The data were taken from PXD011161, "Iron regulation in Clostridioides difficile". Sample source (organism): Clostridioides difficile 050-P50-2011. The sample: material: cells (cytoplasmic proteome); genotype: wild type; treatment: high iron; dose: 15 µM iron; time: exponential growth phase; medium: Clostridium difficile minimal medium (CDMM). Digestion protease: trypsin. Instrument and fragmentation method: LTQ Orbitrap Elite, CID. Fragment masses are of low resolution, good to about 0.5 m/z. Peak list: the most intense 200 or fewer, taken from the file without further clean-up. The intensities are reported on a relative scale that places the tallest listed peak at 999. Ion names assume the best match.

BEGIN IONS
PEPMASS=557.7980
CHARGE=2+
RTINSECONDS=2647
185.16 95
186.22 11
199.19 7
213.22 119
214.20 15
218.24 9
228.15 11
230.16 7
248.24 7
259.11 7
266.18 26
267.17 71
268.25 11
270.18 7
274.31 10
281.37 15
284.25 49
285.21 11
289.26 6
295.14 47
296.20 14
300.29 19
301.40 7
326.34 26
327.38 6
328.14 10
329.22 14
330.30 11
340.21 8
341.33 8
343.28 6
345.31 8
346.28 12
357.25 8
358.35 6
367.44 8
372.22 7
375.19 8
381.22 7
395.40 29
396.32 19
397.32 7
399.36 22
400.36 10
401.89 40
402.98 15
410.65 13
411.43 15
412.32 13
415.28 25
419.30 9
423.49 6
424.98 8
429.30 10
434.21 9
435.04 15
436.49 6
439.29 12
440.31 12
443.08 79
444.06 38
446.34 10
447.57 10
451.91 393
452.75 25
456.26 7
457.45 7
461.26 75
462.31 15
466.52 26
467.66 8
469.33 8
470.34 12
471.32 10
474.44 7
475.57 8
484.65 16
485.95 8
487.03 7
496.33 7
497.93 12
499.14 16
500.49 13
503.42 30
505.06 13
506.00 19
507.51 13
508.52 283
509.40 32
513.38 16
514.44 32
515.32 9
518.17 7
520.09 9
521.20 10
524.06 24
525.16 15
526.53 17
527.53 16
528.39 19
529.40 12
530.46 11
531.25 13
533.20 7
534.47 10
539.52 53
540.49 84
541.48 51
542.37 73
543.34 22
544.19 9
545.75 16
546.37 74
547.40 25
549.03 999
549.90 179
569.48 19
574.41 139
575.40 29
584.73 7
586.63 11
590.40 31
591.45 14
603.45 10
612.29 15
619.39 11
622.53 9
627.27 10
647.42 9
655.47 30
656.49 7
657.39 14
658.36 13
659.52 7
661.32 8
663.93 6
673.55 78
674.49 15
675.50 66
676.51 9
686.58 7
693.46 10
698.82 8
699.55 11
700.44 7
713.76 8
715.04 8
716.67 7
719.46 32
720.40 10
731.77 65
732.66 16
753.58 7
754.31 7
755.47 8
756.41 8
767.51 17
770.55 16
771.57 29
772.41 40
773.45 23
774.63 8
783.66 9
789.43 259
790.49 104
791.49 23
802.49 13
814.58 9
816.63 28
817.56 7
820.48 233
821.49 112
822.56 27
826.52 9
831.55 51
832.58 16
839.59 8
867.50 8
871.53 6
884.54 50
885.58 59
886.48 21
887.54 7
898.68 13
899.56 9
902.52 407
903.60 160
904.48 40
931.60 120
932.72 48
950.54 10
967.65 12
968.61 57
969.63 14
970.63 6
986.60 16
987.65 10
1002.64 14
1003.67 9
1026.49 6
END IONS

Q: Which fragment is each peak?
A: 284.25 [y(2) +HK]; 399.36 [y(3) +D]; 546.37 [y(4) +F]; 675.50 [y(5) +E]; 789.43 [y(6) +N]; 902.52 [y(7) +L]; 451.91 [y(7)++]; 508.52 [y(8)++ +L]; 213.22 [b(2) +VL]; 326.34 [b(3) +L]; 831.55 [b(7)]; 968.61 [b(8) +H]; 266.18 [y(2)-H2O]; 267.17 [y(2)-NH3]; 772.41 [y(6)-NH3]; 884.54 [y(7)-H2O]; 885.58 [y(7)-NH3]; 185.16 [a(2)]; 549.03 [precursor-H2O++]; 547.40 [y(4) 13C]; 676.51 [y(5) 13C]; 773.45 [y(6)-NH3 13C]; 790.49 [y(6) 13C]; 832.58 [b(7) 13C]; 886.48 [y(7)-NH3 13C]; 903.60 [y(7) 13C]; 969.63 [b(8) 13C]

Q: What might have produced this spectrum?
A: VLLNEFDHK - 0.99